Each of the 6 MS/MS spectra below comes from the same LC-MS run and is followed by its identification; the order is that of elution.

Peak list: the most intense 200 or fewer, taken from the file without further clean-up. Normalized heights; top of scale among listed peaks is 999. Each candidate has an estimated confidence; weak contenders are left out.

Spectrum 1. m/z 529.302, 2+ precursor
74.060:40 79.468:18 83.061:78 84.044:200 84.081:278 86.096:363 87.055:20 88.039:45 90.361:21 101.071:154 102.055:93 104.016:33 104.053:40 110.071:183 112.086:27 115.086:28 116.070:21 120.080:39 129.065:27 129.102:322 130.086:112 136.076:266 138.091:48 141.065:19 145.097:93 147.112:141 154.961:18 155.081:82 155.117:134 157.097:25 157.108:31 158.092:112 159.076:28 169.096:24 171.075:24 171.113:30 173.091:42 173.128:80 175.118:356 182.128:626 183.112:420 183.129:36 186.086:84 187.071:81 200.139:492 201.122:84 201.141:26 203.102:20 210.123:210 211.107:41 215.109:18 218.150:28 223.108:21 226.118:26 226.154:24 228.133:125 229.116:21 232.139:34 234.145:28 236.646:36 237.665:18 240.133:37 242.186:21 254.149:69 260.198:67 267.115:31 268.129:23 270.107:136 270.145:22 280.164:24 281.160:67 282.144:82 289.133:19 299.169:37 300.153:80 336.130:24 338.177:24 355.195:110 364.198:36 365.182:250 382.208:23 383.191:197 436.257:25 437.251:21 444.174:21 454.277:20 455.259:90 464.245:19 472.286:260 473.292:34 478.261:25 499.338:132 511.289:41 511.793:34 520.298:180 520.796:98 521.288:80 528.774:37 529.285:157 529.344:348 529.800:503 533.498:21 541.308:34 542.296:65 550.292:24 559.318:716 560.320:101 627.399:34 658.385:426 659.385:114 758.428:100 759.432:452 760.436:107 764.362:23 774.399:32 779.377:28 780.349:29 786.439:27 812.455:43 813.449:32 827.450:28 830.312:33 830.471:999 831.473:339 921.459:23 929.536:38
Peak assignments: 175.12 y1+, 472.29 y4+, 559.32 y5+, 280.16 y5++, 658.39 y6+, 759.43 y7+, 830.47 y8+, 929.54 y9+, 228.13 b2+, 299.17 b3+, 157.11 y1-H2O+, 158.09 y1-NH3+, 454.28 y4-H2O+, 455.26 y4-NH3+, 541.31 y5-H2O+, 542.30 y5-NH3+, 812.46 y8-H2O+, 210.12 b2-H2O+, 211.11 b2-NH3+, 281.16 b3-H2O+, 282.14 b3-NH3+, 382.21 b4-H2O+, 383.19 b4-NH3+, 101.07 a1+, 200.14 a2+, 520.30 parent-H2O++, 145.10 int. AT-CO, 155.08 int. AT-H2O, 171.11 int. VA, 173.09 int. AT, 173.13 int. TV-CO, 183.11 int. TV-H2O, 201.12 int. TV, 74.06 T immonium, 84.04 Q-NH3 immonium, 112.09 R-NH3 immonium, 201.14 a2+ isotope, 473.29 y4+ isotope, 520.80 parent-H2O++ isotope, 560.32 y5+ isotope, 659.39 y6+ isotope, 760.44 y7+ isotope, 831.47 y8+ isotope
Best candidate: QVATVSPTVR
ID confidence: firm, 99%
PTMs: none; Chemical formula: C45H80N14O15; Theoretical neutral mass: 1056.5928 Da; Bond coverage: 7 of 9; Protein: Uncharacterized protein (MEDL_16618, A0A8S3R4Y7); Residues: 178-187; Order not fixed by the main ion series: P7-V9

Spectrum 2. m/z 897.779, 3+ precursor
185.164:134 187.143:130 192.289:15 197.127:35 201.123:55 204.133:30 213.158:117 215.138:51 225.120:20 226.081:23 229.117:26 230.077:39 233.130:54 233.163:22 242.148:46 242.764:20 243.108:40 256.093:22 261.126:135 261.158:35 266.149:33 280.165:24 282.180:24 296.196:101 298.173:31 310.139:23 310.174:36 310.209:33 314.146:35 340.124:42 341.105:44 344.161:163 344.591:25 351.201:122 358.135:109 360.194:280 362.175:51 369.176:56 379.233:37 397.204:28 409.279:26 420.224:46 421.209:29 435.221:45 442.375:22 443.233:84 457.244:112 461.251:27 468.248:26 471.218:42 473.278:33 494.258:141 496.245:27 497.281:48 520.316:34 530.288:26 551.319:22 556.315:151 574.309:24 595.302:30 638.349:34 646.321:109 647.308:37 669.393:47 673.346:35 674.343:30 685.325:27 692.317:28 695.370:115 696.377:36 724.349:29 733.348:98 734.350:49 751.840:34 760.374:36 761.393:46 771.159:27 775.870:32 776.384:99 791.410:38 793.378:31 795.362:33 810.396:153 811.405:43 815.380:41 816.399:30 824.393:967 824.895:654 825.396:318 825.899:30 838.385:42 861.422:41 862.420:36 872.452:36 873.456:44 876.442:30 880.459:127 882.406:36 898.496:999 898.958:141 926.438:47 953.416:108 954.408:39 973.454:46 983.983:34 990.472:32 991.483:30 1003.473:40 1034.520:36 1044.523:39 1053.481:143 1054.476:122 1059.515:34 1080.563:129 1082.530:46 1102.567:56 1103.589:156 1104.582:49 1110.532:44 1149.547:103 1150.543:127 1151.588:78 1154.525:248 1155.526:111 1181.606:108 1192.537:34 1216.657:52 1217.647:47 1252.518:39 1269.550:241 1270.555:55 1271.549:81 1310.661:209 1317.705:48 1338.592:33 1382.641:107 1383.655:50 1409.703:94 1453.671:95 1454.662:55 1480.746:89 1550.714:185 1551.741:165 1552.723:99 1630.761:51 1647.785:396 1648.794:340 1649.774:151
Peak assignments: 310.17 y2+, 695.37 y5+, 810.40 y6+, 1053.48 y9+, 1154.53 y10+, 1269.55 y11+, 1382.64 y12+, 1453.67 y13+, 1550.71 y14+, 775.87 y14++, 1647.79 y15+, 824.39 y15++, 1059.52 y19++, 213.16 b2+, 360.19 b3+, 473.28 b4+, 1044.52 b9+, 420.22 y3-H2O+, 421.21 y3-NH3+, 793.38 y6-NH3+, 1252.52 y11-NH3+, 1630.76 y15-NH3+, 815.38 y15-H2O++, 296.20 b3-CH4SO+, 409.28 b4-CH4SO+, 556.32 b5-H2O+, 669.39 b6-H2O+, 185.16 a2+, 876.44 parent-CH4SO+++, 187.14 int. LT-CO, 197.13 int. LT-H2O, 201.12 int. LD-CO, 215.14 int. LT, 229.12 int. LD, 230.08 int. ND, 233.13 int. LM[Oxidation]-CO, 242.15 int. LQ, 243.11 int. QN, 261.13 int. LM[Oxidation], 266.15 int. PPA, 282.18 int. PAL, 310.14 int. DPP, 344.16 int. M[Oxidation]LT-H2O, 358.14 int. QND, 362.18 int. M[Oxidation]LT, 379.23 int. PPAL, 397.20 int. PALD, 471.22 int. LQND, 494.26 int. PPALD, 595.30 int. PPALDT, 696.38 y5+ isotope, 811.41 y6+ isotope, 824.90 y15++ isotope, 825.40 y15++ 2nd isotope, 825.90 y15++ 3rd isotope, 1054.48 y9+ isotope, 1155.53 y10+ isotope, 1270.56 y11+ isotope, 1271.55 y11+ 2nd isotope, 1383.66 y12+ isotope, 1648.79 y15+ isotope
Best candidate: VLM[Oxidation]LTLQNDPPALDTGADDKEQYK
ID confidence: firm, 99%
PTMs: oxidation on M3; Chemical formula: C116H187N29O42S; Theoretical neutral mass: 2690.3109 Da; Bond coverage: 14 of 23; Protein: non-specific serine/threonine protein kinase (MEDL_63647, A0A8S3V6C4); Residues: 196-219; Order not fixed by the main ion series: V1-L2, L6-D9, G16-D18, K20-Q22, Y23-K24

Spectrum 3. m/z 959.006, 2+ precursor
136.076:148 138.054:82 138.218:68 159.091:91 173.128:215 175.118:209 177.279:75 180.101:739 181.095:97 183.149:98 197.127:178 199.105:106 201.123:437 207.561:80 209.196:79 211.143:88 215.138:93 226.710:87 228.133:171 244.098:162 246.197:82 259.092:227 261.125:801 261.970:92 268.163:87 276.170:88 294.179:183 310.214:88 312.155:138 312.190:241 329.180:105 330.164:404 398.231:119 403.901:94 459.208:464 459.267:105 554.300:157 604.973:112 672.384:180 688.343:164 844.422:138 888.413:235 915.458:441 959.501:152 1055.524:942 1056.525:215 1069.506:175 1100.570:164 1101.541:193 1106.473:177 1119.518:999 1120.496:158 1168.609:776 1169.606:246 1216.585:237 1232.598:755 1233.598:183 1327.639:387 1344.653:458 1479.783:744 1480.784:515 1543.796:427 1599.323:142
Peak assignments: 175.12 y1+, 459.27 y4+, 672.38 y6+, 844.42 y8+, 915.46 y9+, 1119.52 y11+, 1232.60 y12+, 1543.80 y15+, 261.13 b2+, 1055.52 y11-CH4SO+, 1168.61 y12-CH4SO+, 1479.78 y15-CH4SO+, 197.13 b2-CH4SO+, 310.21 b3-CH4SO+, 554.30 b5-H2O+, 294.18 int. LPT-H2O, 312.19 int. LPT, 1056.53 y11-CH4SO+ isotope, 1169.61 y12-CH4SO+ isotope, 1233.60 y12+ isotope, 1480.78 y15-CH4SO+ isotope
Best candidate: LM[Oxidation]LPTILGM[Oxidation]AGDNVANVR
ID confidence: good, 90%
PTMs: oxidation on M2 and oxidation on M9; Chemical formula: C81H141N23O26S2; Theoretical neutral mass: 1915.9860 Da; Bond coverage: 9 of 17; Protein: PPP2R1 (MEDL_18383, A0A8S3R522); Residues: 521-538; Order not fixed by the main ion series: L1-M2, P4-I6, G8-M9, G11-D12, N13-V14, A15-V17

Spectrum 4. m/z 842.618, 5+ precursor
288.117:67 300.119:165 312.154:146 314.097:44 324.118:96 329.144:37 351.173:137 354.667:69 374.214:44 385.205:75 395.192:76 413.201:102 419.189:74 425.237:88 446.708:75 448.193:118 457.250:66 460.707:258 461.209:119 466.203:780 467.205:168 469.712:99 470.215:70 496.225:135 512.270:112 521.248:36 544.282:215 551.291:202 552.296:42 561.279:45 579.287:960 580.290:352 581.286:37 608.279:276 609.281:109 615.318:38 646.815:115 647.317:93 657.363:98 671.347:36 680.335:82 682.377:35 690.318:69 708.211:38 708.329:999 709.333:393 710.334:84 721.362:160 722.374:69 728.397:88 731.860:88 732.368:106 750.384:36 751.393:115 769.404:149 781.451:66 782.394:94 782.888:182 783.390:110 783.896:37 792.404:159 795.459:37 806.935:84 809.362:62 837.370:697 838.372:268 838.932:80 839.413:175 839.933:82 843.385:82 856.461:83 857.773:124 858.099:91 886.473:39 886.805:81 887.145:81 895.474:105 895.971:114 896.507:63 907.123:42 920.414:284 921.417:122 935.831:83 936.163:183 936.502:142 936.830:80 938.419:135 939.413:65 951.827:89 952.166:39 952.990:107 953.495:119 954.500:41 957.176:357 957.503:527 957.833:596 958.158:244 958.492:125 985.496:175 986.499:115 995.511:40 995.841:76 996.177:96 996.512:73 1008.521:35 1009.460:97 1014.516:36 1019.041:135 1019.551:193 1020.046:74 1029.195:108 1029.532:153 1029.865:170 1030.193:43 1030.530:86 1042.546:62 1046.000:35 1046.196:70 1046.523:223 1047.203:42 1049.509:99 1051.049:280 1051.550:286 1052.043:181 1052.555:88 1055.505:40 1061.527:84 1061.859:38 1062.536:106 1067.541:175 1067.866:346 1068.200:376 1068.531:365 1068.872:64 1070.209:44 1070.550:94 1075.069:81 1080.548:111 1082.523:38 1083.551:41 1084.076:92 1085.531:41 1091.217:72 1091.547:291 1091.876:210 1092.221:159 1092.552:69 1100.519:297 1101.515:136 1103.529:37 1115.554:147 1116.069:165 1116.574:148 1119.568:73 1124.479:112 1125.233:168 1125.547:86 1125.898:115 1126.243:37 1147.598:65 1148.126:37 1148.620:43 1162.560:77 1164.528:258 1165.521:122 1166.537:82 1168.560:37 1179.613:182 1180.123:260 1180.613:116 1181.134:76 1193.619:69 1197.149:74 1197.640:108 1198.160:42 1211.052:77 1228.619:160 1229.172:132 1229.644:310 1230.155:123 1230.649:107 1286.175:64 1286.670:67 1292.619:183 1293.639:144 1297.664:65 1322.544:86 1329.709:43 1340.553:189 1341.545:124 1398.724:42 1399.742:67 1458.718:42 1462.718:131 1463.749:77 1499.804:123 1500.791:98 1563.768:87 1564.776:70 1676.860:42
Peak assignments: 374.21 y3+, 521.25 y4+, 608.28 y5+, 721.36 y6+, 792.40 y7+, 1049.51 y9+, 1164.53 y10+, 1292.62 y11+, 646.82 y11++, 1462.72 y13+, 731.86 y13++, 1563.77 y14+, 782.39 y14++, 1676.86 y15+, 838.93 y15++, 895.47 y16++, 952.99 y17++, 1051.05 y19++, 1115.55 y20++, 1179.61 y21++, 886.47 y24+++, 957.18 y26+++, 995.51 y27+++, 1029.20 y28+++, 1067.54 y29+++, 1091.22 y30+++, 351.17 b4+, 466.20 b5+, 579.29 b6+, 708.33 b7+, 354.67 b7++, 837.37 b8+, 419.19 b8++, 938.42 b9+, 469.71 b9++, 1009.46 b10+, 1124.48 b11+, 1340.55 b13+, 457.25 y4-CH4SO+, 544.28 y5-CH4SO+, 657.36 y6-CH4SO+, 856.46 y8-CH4SO+, 985.50 y9-CH4SO+, 1228.62 y11-CH4SO+, 1398.72 y13-CH4SO+, 806.94 y15-CH4SO++, 1042.55 y19-NH3++, 448.19 b5-H2O+, 561.28 b6-H2O+, 690.32 b7-H2O+, 920.41 b9-H2O+, 460.71 b9-H2O++, 496.23 b10-H2O++, 1322.54 b13-H2O+, 551.29 a6+, 680.34 a7+, 288.12 int. TAD, 300.12 int. PDS, 312.15 int. PVD, 329.14 int. EQA, 385.21 int. GVDI, 413.20 int. PDSI, 425.24 int. PVDI, 512.27 int. PDSIV, 461.21 b9-H2O++ isotope, 467.21 b5+ isotope, 470.22 b9++ isotope, 552.30 a6+ isotope, 580.29 b6+ isotope, 609.28 y5+ isotope, 647.32 y11++ isotope, 709.33 b7+ isotope, 710.33 b7+ 2nd isotope, 732.37 y13++ isotope, 838.37 b8+ isotope, 886.81 y24+++ isotope, 887.15 y24+++ 2nd isotope, 895.97 y16++ isotope, 921.42 b9-H2O+ isotope, 953.50 y17++ isotope, 957.50 y26+++ isotope, 957.83 y26+++ 2nd isotope, 986.50 y9-CH4SO+ isotope, 995.84 y27+++ isotope, 996.18 y27+++ 2nd isotope, 996.51 y27+++ 3rd isotope, 1029.53 y28+++ isotope, 1029.87 y28+++ 2nd isotope, 1030.19 y28+++ 3rd isotope, 1051.55 y19++ isotope, 1052.04 y19++ 2nd isotope, 1067.87 y29+++ isotope, 1068.20 y29+++ 2nd isotope, 1068.53 y29+++ 3rd isotope, 1180.12 y21++ isotope, 1341.55 b13+ isotope, 1564.78 y14+ isotope
Best candidate: HGGVDIEETADTDPDSIVKEPVDILTGIKDEQALSM[Oxidation]AQR
ID confidence: firm, 99%
PTMs: oxidation on M36; Chemical formula: C177H290N48O68S; Theoretical neutral mass: 4208.0431 Da; Bond coverage: 27 of 38; Protein: Succinate--CoA ligase [GDP-forming] subunit beta, mitochondrial (MEDL_56265, A0A8S3UPA7); Residues: 167-205; Order not fixed by the main ion series: H1-V4, P14-D15, S16-V18, P21-V22, G27-I28, E31-Q32, A37-R39

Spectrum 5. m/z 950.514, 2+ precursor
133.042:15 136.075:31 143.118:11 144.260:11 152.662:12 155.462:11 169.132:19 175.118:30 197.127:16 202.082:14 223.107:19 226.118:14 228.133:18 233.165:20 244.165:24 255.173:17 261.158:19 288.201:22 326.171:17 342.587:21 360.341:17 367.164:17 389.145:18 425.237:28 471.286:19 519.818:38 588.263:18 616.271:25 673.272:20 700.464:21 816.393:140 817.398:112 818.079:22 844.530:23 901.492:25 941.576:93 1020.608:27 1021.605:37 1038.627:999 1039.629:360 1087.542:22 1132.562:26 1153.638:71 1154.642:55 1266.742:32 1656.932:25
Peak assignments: 175.12 y1+, 288.20 y2+, 700.46 y6+, 844.53 y8+, 941.58 y9+, 471.29 y9++, 1038.63 y10+, 519.82 y10++, 1153.64 y11+, 1266.74 y12+, 228.13 b3+, 1020.61 y10-H2O+, 1021.61 y10-NH3+, 616.27 b7-H2O+, 233.17 int. FI-CO, 261.16 int. FI, 326.17 int. IDP, 1039.63 y10+ isotope, 1154.64 y11+ isotope
Best candidate: GGLDGSFIDPPGSVSILLR
ID confidence: firm, 99%
PTMs: none; Chemical formula: C85H138N22O27; Theoretical neutral mass: 1899.0102 Da; Bond coverage: 9 of 18; Protein: Choice-of-anchor I domain-containing protein (MEDL_38090, A0A8S3SZC2); Residues: 698-716; Order not fixed by the main ion series: G1-L3, D4-F7, G12-S13, V14-L17

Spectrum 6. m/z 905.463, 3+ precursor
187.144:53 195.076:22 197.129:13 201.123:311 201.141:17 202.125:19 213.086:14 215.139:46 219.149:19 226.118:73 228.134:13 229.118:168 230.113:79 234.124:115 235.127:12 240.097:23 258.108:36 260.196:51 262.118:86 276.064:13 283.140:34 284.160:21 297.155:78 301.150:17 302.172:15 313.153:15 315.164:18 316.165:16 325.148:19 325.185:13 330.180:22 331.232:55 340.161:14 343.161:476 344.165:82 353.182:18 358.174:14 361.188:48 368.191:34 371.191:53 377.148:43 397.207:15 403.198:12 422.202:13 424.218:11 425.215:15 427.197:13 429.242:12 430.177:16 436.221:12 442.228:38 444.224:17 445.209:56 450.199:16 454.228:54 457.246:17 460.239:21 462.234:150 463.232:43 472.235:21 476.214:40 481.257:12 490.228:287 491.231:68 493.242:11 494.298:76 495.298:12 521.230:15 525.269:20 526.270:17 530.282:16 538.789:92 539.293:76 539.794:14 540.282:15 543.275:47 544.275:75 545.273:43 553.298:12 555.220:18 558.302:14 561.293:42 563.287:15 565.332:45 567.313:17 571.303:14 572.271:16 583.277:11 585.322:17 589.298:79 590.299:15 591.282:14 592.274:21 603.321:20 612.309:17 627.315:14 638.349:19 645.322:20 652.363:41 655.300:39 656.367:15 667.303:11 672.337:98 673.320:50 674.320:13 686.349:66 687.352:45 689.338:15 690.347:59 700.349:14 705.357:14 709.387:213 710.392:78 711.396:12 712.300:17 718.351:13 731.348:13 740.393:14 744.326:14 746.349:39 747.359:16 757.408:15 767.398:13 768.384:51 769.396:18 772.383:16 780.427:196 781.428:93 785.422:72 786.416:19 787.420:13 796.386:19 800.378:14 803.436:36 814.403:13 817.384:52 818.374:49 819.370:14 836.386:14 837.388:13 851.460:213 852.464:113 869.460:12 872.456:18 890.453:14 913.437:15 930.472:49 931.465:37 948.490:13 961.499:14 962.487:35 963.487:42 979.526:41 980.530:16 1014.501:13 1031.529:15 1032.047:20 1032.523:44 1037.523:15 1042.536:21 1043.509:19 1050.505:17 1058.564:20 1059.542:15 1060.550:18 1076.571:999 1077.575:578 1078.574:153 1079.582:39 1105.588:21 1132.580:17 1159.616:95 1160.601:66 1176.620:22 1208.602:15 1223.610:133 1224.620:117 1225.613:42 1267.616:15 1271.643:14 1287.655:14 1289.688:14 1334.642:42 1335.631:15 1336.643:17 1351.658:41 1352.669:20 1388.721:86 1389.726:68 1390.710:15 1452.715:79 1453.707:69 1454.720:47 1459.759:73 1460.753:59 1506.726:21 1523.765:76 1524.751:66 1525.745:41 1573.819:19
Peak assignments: 260.20 y2+, 331.23 y3+, 494.30 y4+, 565.33 y5+, 652.36 y6+, 709.39 y7+, 780.43 y8+, 851.46 y9+, 979.53 y10+, 1076.57 y11+, 538.79 y11++, 1223.61 y12+, 612.31 y12++, 1351.66 y13+, 1452.72 y14+, 1523.77 y15+, 229.12 b2+, 343.16 b3+, 490.23 b4+, 589.30 b5+, 690.35 b6+, 803.44 b7+, 890.45 b8+, 961.50 y10-H2O+, 962.49 y10-NH3+, 481.26 y10-H2O++, 1058.56 y11-H2O+, 1059.54 y11-NH3+, 530.28 y11-NH3++, 1159.62 y12-CH4SO+, 1334.64 y13-NH3+, 1388.72 y14-CH4SO+, 718.35 y14-NH3++, 1459.76 y15-CH4SO+, 1506.73 y15-NH3+, 325.15 b3-H2O+, 572.27 b5-NH3+, 672.34 b6-H2O+, 673.32 b6-NH3+, 785.42 b7-H2O+, 872.46 b8-H2O+, 201.12 a2+, 315.16 a3+, 462.23 a4+, 187.14 int. TI-CO, 197.13 int. TI-H2O, 215.14 int. TI, 226.12 int. PQ, 228.13 int. LN, 230.11 int. TQ, 234.12 int. NF-CO, 262.12 int. NF, 283.14 int. ATQ-H2O, 284.16 int. TIS-H2O, 297.16 int. PQA, 301.15 int. ATQ, 302.17 int. TIS, 361.19 int. NFV, 368.19 int. PQAA, 377.15 int. TQM[Oxidation], 425.22 int. PQAAG, 202.13 a2+ isotope, 235.13 int. NF-CO isotope, 344.17 b3+ isotope, 491.23 b4+ isotope, 495.30 y4+ isotope, 539.29 y11++ isotope, 539.79 y11++ 2nd isotope, 590.30 b5+ isotope, 674.32 b6-NH3+ isotope, 710.39 y7+ isotope, 711.40 y7+ 2nd isotope, 781.43 y8+ isotope, 852.46 y9+ isotope, 963.49 y10-NH3+ isotope, 980.53 y10+ isotope, 1060.55 y11-NH3+ isotope, 1077.58 y11+ isotope, 1078.57 y11+ 2nd isotope, 1079.58 y11+ 3rd isotope, 1224.62 y12+ isotope, 1225.61 y12+ 2nd isotope, 1352.67 y13+ isotope, 1389.73 y14-CH4SO+ isotope, 1453.71 y14+ isotope, 1454.72 y14+ 2nd isotope, 1460.75 y15-CH4SO+ isotope
Best candidate: DLNFVTISSTLATQM[Oxidation]PQAAGSAYALK
ID confidence: firm, 99%
PTMs: oxidation on M15; Chemical formula: C119H192N30O40S; Theoretical neutral mass: 2713.3633 Da; Bond coverage: 21 of 25; Order not fixed by the main ion series: D1-L2, S9-L11, L25-K26

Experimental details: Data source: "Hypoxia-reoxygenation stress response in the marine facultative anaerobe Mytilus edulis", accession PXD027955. Organism of origin: Mytilus edulis. Experimental condition: material: digestive gland mitochondria; extract: phosphoprotein enrichment; treatment: normoxic control. Digested with trypsin. The peptides were measured on Q Exactive.